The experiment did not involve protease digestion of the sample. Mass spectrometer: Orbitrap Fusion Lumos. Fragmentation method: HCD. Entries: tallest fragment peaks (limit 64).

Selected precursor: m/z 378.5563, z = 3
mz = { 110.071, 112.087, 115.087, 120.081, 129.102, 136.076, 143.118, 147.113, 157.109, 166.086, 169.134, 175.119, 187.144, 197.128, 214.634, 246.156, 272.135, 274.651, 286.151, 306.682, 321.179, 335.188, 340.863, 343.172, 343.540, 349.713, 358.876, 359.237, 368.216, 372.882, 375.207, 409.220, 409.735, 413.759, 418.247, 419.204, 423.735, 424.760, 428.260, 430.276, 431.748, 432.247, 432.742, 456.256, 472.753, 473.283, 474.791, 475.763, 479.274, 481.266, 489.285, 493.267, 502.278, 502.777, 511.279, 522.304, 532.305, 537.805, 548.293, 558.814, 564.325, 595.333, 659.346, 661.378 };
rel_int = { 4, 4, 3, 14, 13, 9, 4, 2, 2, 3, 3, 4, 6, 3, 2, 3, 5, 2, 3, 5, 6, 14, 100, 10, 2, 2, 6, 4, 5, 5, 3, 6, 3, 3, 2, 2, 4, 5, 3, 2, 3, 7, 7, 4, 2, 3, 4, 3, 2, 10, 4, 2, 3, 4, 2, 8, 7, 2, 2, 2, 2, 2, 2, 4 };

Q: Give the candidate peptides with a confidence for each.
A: REGIRYARI 99%

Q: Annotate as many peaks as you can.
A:
343.17  b3
136.08  Y immonium
522.30  y4
306.68  b5^2+
372.88  parent-17^3+
424.76  y7^2+
359.24  y3
661.38  y5-17
423.74  b7^2+
112.09  R-17 immonium
456.26  b4
489.29  y8^2+
428.26  a4
286.15  b2
595.33  b5-17
493.27  b8-17^2+

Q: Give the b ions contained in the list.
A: b2, b3, b4, b5 and b7.

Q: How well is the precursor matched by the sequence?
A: A theoretical m/z of 378.5561 puts the error at +0.5 ppm.

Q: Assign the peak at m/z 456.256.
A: The peak at m/z 456.256 is b4: the first 4 residues (REGI), charge 1+.